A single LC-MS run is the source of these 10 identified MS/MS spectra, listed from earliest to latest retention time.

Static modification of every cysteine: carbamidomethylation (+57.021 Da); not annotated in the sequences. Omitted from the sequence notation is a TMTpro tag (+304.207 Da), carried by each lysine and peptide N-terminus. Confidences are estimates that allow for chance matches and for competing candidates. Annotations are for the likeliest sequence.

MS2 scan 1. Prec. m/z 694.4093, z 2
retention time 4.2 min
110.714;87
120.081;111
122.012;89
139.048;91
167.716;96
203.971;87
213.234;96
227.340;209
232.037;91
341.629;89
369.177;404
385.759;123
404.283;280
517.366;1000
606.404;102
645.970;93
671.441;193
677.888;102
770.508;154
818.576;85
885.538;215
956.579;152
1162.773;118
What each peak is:
b1 +V	404.283
b2 +L	517.366
b4 +PG	671.441
b5 +V	770.508
b6 +D	885.538
b7 +A	956.579
internal PGVD	369.177
Top hit: VLPGVDALSNV - very strong

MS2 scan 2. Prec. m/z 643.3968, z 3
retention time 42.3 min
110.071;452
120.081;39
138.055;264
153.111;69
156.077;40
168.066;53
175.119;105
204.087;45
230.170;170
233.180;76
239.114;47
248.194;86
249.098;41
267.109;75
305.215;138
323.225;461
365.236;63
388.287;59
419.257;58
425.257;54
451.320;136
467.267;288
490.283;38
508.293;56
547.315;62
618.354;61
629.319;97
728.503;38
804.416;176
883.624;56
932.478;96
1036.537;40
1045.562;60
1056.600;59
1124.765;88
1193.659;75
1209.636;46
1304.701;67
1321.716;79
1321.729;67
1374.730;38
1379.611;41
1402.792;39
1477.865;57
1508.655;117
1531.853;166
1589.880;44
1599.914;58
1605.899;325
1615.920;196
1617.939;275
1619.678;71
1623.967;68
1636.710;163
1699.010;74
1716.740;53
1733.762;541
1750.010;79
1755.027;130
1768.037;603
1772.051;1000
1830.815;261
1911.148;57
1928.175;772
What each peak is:
y1 +K	451.320
y2 +K	883.624
y4 +QI	1124.765
b1 +N	419.257
b2 +Q	547.315
b3 +A	618.354
b5 +AD	804.416
b6 +Q	932.478
b7 +I	1045.562
b8 +K	1477.865
prec	1928.175
whole tag	305.215
Top hit: NQAADQIKK - strong

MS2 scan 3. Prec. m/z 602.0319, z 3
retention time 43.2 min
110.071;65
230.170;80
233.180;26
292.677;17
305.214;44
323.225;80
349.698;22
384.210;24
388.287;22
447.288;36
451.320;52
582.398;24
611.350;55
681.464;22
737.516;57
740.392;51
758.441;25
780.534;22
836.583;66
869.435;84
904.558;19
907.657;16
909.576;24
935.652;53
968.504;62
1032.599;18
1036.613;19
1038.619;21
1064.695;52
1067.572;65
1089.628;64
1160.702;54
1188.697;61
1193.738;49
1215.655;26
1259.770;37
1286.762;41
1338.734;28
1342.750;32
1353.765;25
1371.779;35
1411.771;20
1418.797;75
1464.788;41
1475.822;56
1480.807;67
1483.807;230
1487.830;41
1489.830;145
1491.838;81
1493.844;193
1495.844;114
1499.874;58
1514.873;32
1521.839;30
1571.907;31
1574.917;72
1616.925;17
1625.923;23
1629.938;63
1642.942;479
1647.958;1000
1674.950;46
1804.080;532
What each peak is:
y1 +K	451.320
y2 +C	611.350
y3 +E	740.392
y4 +E	869.435
y5 +V	968.504
y6 +V	1067.572
b1 +K	737.516
b2 +V	836.583
b3 +V	935.652
b4 +E	1064.695
b5 +E	1193.738
b6 +C	1353.765
a3	907.657
prec	1804.080
whole tag	305.214
Top hit: KVVEECK - strong

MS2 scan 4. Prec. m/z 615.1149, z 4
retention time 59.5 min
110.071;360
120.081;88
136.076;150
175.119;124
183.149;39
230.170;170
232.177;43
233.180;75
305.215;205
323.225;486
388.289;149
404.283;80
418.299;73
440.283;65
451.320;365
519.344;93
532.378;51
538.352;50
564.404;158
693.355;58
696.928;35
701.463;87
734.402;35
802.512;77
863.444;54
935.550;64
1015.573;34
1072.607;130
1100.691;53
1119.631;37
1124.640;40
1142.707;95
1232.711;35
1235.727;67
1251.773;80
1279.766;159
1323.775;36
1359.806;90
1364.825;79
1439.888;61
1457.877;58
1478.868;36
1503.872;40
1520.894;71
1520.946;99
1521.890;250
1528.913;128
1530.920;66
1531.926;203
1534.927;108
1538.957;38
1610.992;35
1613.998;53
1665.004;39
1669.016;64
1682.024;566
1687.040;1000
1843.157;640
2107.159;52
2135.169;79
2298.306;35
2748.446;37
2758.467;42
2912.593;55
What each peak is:
y1 +K	451.320
y2 +S	538.352
b1 +L	418.299
b2 +T	519.344
y7-H2O²⁺	696.928
whole tag	305.215
Top hit: LTPESQSKPLETSK - strong

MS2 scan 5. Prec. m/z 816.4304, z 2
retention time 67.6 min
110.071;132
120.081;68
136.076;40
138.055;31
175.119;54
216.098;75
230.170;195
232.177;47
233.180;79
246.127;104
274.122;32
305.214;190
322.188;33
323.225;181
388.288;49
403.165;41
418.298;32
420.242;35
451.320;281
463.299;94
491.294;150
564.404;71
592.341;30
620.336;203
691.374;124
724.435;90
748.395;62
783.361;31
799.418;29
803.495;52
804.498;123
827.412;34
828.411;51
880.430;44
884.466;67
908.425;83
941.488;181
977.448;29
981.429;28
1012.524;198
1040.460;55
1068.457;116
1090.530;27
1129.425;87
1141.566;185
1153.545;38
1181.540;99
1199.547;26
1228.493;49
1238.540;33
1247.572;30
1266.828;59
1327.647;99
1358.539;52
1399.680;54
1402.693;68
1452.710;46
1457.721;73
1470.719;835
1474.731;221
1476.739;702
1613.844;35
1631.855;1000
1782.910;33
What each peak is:
y1 +K	451.320
y2 +L	564.404
y3 +C	724.435
y4 +C	884.466
y5 +G	941.488
y6 +A	1012.524
y7 +E	1141.566
b1 +W	491.294
b2 +E	620.336
b3 +A	691.374
b4 +G	748.395
b5 +C	908.425
b6 +C	1068.457
b7 +L	1181.540
a1	463.299
a2	592.341
a5	880.430
a6	1040.460
a7	1153.545
prec	1631.855
whole tag	305.214
Top hit: WEAGCCLK - very strong

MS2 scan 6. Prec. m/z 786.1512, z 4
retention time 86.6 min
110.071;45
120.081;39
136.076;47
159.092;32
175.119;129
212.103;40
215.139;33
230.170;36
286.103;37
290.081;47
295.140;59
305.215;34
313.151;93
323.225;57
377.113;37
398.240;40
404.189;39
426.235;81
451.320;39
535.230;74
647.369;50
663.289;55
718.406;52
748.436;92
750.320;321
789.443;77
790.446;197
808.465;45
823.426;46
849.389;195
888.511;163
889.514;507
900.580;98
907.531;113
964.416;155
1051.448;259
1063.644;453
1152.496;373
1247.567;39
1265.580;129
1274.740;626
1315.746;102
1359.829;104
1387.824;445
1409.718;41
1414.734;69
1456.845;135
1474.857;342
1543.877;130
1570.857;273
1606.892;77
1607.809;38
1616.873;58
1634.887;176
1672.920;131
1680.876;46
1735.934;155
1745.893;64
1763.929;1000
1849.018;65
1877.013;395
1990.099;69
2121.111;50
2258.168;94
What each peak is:
y1 +R	175.119
y3 +ND	404.189
y4 +M	535.230
y5 +Q	663.289
y6 +S	750.320
y7 +V	849.389
y8 +D	964.416
y9 +S	1051.448
y10 +T	1152.496
y11 +L	1265.580
b2 +YK	900.580
b3 +Y	1063.644
b5 +PN	1274.740
b6 +I	1387.824
b7 +S	1474.857
b8 +C	1634.887
b9 +E	1763.929
b10 +L	1877.013
b11 +L	1990.099
y11-H2O	1247.567
b7-H2O	1456.845
b8-H2O	1616.873
a6	1359.829
a8	1606.892
a9	1735.934
a10	1849.018
internal PN	212.103
internal LT	215.139
internal CE	290.081
internal SCE	377.113
Y immonium	136.076
whole tag	305.215
Top hit: YKYPNISCELLTSDVSQMNDR - very strong

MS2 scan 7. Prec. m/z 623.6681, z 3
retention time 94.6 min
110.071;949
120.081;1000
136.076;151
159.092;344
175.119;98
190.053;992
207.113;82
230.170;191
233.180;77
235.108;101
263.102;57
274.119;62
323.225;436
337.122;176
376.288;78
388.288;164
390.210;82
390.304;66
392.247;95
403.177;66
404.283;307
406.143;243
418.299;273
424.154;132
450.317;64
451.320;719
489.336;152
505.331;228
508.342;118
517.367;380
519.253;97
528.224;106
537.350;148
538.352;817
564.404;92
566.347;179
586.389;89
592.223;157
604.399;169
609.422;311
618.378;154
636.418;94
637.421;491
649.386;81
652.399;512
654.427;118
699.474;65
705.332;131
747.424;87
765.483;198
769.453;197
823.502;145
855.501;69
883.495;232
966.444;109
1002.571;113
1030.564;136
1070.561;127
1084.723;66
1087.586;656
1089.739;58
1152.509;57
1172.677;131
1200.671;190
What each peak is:
y1 +R	175.119
y4 +GSA	390.210
y5 +E	519.253
y6 +W	705.332
y9 +GGF	966.444
y11 +GE	1152.509
b1 +V	404.283
b2 +L	517.367
b3 +S	604.399
b3-H2O	586.389
b4-H2O	699.474
a1	376.288
F immonium	120.081
W immonium	159.092
Top hit: VLSIGEGGFWEGSAR - very strong

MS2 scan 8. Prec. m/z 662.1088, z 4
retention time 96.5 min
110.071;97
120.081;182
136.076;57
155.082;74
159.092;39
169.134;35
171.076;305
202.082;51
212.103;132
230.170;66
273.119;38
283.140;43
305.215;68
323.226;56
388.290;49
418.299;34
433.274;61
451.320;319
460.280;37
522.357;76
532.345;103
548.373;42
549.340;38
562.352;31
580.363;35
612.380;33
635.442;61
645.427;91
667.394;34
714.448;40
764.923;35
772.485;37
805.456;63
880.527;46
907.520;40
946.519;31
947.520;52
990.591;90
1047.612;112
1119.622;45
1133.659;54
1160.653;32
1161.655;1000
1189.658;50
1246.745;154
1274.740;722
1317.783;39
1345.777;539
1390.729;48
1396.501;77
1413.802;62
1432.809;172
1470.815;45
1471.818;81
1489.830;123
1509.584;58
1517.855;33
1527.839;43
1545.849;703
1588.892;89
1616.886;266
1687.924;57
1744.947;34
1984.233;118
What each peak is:
y1 +K	451.320
y2 +A	522.357
y3 +L	635.442
b1 +Q	433.274
b2 +V	532.345
b3 +I	645.427
b4 +C	805.456
whole tag	305.215
Top hit: QVICLSGDDSSTCIGILAK - strong

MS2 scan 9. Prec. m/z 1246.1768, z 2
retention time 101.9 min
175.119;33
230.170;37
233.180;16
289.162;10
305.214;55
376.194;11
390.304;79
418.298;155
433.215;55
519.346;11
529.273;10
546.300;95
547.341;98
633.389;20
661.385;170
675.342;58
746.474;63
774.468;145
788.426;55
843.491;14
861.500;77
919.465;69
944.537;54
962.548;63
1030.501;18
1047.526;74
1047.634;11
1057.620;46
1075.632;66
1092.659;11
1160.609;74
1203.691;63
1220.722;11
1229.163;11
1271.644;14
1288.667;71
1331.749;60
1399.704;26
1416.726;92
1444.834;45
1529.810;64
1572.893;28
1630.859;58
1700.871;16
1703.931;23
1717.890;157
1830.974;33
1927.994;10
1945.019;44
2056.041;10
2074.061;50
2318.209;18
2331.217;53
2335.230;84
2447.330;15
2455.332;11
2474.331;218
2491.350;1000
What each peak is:
y1 +R	175.119
y2 +N	289.162
y3 +S	376.194
y4 +G	433.215
y5 +L	546.300
y6 +E	675.342
y7 +L	788.426
y8 +M	919.465
y9 +Q	1047.526
y10 +L	1160.609
y11 +Q	1288.667
y12 +Q	1416.726
y13 +L	1529.810
y14 +T	1630.859
y15 +S	1717.890
y16 +I	1830.974
y17 +N	1945.019
y18 +E	2074.061
b1 +I	418.298
b2 +E	547.341
b3 +N	661.385
b4 +I	774.468
b5 +S	861.500
b6 +T	962.548
b7 +L	1075.632
b8 +Q	1203.691
b9 +Q	1331.749
b10 +L	1444.834
b11 +Q	1572.893
b12 +M	1703.931
y5-NH3	529.273
y9-NH3	1030.501
y11-NH3	1271.644
y12-NH3	1399.704
y15-NH3	1700.871
y17-NH3	1927.994
y18-H2O	2056.041
b5-H2O	843.491
b6-H2O	944.537
b7-H2O	1057.620
a1	390.304
a2	519.346
a3	633.389
a4	746.474
a7	1047.634
prec	2491.350
whole tag	305.214
Top hit: IENISTLQQLQMLELGSNR - very strong

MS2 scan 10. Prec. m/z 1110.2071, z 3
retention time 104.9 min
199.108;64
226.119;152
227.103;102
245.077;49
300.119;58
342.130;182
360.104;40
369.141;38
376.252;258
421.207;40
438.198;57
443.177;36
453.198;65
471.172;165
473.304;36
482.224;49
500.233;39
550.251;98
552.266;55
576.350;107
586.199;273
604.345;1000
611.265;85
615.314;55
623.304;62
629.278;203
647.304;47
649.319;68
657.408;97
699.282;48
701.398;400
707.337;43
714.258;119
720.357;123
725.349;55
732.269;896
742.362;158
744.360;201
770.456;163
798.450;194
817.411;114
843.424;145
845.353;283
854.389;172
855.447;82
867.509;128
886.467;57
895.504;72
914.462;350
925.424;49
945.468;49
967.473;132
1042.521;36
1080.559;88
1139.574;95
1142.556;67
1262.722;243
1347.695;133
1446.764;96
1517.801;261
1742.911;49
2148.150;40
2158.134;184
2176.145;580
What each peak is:
y7	732.269
y8 +L	845.353
b1 +A	376.252
b2 +P	473.304
b3 +M	604.345
b4 +P	701.398
b5 +P	798.450
b6 +P	895.504
b10	1347.695
b11 +V	1446.764
b12 +A	1517.801
b14 +PQ	1742.911
y7-H2O	714.258
a3	576.350
a5	770.456
a6	867.509
internal PE-CO	199.108
internal PQ	226.119
internal PE	227.103
internal ED	245.077
internal PDS	300.119
internal PED	342.130
internal DED	360.104
internal PPPE	421.207
internal PQPD	438.198
internal PPEE	453.198
internal PEDE	471.172
internal PDSSL	500.233
internal PPPEE	550.251
internal PPEEV	552.266
internal PEDED	586.199
internal PPPPPE	615.314
internal PPEEVA	623.304
internal PDSSLE	629.278
internal PPPPEE	647.304
internal PPPEEV	649.319
Top hit: APMPPPPPEEVAPQPDSSLEILPEDEDGA - strong

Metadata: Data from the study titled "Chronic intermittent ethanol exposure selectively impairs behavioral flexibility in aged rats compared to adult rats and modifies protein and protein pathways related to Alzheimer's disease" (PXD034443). Sample organism: Rattus norvegicus. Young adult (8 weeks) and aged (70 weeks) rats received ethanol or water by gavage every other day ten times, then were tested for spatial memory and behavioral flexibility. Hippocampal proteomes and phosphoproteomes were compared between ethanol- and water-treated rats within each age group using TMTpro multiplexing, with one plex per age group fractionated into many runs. Sample conditions: material: hippocampus; time: young adult (8 weeks old at start); tmt mix: ethanol gavage and water gavage rats; fraction: 7. Enzymatic digestion was performed using trypsin. The spectra were recorded on Q Exactive HF.